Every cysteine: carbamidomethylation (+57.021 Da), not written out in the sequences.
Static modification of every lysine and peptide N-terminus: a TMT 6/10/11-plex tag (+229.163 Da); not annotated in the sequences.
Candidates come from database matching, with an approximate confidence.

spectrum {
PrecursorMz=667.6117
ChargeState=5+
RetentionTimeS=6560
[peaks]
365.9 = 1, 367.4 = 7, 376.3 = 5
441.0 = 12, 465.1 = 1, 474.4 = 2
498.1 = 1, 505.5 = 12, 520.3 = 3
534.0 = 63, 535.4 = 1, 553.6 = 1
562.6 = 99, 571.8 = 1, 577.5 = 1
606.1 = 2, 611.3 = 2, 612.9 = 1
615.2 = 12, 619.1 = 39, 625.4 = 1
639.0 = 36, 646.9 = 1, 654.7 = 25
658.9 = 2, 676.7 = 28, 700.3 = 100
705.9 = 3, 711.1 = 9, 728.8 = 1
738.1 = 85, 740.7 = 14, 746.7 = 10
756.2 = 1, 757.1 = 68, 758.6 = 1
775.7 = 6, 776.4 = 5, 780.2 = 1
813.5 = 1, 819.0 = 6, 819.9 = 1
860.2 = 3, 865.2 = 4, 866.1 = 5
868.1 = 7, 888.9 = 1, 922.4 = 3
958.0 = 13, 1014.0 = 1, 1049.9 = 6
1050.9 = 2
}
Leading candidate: SVKPQILSVFGDIALAIGGEFKK, 99%
Modified residues: only the fixed ones
Molecular formula: C145[13C]16H265N31[15N]4O39
Calculated mass: 3333.0247 Da
Intensity explained: 42%
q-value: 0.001
Observed mass: 3333.022 Da
Peak annotations: 367.4 -> y2++, 376.3 -> y1, 441.0 -> y3++, 505.5 -> y4++, 534.0 -> y5++, 562.6 -> y6++, 619.1 -> y7++, 654.7 -> y8++, 705.9 -> b9++, 711.1 -> y9++, 746.7 -> y10++, 922.4 -> b13++, 958.0 -> b14++, 1049.9 -> b16++

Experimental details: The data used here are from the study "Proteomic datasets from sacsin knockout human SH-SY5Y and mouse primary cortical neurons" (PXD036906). Sample species: Mus musculus. Proteolysis was carried out with trypsin. These are CID spectra. Low-resolution MS/MS; allow 0.5 m/z on fragment masses.